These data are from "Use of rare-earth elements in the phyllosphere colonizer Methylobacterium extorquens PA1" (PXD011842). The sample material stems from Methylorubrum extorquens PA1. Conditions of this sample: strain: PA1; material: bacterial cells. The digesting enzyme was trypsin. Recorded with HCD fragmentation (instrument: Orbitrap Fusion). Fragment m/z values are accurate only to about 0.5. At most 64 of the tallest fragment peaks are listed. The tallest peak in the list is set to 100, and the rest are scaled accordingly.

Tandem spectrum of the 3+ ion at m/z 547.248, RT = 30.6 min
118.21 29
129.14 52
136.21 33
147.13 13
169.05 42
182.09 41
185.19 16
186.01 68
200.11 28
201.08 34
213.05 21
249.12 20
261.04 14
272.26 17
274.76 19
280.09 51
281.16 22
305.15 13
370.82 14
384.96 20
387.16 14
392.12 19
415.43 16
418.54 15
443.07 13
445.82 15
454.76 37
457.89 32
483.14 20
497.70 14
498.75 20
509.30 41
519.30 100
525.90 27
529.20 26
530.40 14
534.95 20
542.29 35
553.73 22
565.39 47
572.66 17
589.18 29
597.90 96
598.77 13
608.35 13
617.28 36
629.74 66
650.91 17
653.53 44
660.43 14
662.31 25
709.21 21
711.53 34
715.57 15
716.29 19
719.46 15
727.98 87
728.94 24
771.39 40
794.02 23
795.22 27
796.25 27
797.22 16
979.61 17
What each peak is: y5 608.35 | y6 +Y 771.39 | y7^2+ +H 454.76 | y8 +A 979.61 | y9^2+ +A 525.90 | y11^2+ +SG 597.90 | y12^2+ +E 662.31 | y13^2+ +M 727.98 | b2 +GQ 186.01 | immonium Y 136.21
Potential peptides:
  GQMESGAAHYQTFGR, probability 0.99
Mods: none | Molecular formula: C69H102N22O23S | Monoisotopic mass: 1638.7209 Da | Explained intensity: 24% | Backbone bonds with an ion: 8 of 14 | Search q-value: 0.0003 | Measured neutral mass: 1638.722 Da | Residues whose order the peaks leave open: G1-Q2, S5-G6, Q11-R15